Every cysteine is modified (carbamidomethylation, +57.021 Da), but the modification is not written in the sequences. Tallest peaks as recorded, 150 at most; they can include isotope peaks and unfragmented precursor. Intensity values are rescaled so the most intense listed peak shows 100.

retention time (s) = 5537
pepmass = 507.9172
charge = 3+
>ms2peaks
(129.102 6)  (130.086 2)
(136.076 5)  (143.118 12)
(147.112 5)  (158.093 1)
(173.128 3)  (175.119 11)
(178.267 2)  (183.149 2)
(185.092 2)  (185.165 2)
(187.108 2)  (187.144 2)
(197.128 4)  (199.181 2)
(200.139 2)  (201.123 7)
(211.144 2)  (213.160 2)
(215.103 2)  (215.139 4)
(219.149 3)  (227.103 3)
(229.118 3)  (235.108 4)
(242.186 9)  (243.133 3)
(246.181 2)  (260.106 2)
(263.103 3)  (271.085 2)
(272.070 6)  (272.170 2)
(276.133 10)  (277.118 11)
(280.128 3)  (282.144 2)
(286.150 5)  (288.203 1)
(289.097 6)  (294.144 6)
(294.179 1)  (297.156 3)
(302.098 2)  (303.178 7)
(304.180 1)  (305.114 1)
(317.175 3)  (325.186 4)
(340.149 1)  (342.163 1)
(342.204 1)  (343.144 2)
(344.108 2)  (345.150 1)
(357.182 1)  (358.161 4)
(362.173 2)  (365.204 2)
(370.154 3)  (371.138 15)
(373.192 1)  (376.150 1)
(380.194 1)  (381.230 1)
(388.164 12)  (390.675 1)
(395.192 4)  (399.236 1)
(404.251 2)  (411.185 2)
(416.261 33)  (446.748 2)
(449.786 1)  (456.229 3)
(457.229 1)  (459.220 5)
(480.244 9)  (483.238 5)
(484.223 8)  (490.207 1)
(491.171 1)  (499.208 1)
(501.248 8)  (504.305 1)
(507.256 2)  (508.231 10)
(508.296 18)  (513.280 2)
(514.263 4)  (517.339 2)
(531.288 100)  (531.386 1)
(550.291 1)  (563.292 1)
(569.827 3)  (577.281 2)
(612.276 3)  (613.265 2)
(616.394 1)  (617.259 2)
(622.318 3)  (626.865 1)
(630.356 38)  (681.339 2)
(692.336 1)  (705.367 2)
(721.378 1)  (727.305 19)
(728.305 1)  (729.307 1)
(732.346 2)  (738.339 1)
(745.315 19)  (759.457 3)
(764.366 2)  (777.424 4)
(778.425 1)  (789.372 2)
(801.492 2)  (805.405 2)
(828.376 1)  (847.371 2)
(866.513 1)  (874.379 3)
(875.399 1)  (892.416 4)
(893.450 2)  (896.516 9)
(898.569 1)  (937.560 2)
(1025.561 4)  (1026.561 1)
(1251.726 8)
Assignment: QCVLEDFVDLQR (99%)
PTMs: only the fixed ones
Molecular formula: C65H104N18O22S
Calculated monoisotopic mass: 1520.7293 Da
Precursor error: +0.3 ppm
Matched intensity: 58%
Backbone bonds with an ion: 9 of 11
Neutral mass: 1520.730 Da
Interpreted peaks:
m/z 158.09: y1-NH3
m/z 175.12: y1
m/z 185.17: int VL-CO
m/z 187.11: int VD-CO
m/z 201.12: int DL-CO
m/z 213.16: int VL
m/z 215.10: int VD
m/z 215.14: int LE-CO
m/z 229.12: int DL
m/z 235.11: int DF-CO
m/z 243.13: int LE
m/z 260.11: int CV
m/z 263.10: int DF
m/z 271.09: b2-H2O
m/z 272.07: b2-NH3
m/z 286.15: y2-NH3
m/z 289.10: b2
m/z 303.18: y2
m/z 304.18: y2+i
m/z 340.15: int LED-H2O
m/z 342.20: int VLE
m/z 358.16: int LED
m/z 362.17: int DFV
m/z 370.15: b3-H2O
m/z 371.14: b3-NH3
m/z 373.19: int CVL
m/z 388.16: b3
m/z 399.24: y3-NH3
m/z 416.26: y3
m/z 457.23: int VLED
m/z 483.24: b4-H2O
m/z 484.22: b4-NH3
m/z 501.25: b4
m/z 513.28: y4-H2O
m/z 514.26: y4-NH3
m/z 531.29: y4
m/z 612.28: b5-H2O
m/z 613.27: b5-NH3
m/z 630.36: y5
m/z 727.31: b6-H2O
m/z 728.31: b6-H2O+i
m/z 745.32: b6
m/z 777.42: y6
m/z 778.43: y6+i
m/z 874.38: b7-H2O

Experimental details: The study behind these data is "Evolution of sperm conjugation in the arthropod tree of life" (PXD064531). Sample details: organism: Cuerna striata; material: spermatostyles (pooled from several males); extract: SDS-PAGE gel slice, in-gel tryptic digest; fraction: gel slice 2. Protein cleavage by trypsin. What were the spectra measured on? Orbitrap Fusion Lumos.